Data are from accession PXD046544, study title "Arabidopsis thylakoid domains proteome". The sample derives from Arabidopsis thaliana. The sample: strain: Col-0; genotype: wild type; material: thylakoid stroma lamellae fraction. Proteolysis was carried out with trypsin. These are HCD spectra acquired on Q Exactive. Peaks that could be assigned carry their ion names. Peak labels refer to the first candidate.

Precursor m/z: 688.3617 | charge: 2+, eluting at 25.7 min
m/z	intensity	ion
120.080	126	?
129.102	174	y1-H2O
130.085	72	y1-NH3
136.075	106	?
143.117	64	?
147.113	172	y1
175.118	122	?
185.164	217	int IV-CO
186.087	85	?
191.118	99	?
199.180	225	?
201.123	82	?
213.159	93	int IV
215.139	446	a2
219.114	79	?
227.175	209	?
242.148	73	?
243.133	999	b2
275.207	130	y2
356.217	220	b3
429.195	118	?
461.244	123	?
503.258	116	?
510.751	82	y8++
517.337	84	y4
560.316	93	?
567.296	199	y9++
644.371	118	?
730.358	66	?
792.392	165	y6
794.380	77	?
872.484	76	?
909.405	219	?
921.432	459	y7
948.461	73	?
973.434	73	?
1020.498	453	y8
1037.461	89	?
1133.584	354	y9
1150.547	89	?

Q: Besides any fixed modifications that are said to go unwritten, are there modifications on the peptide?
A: Yes. Present: carbamidomethylation on C6.

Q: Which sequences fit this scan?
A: LEIVEC(+57.02)DLEKK - confident, 99%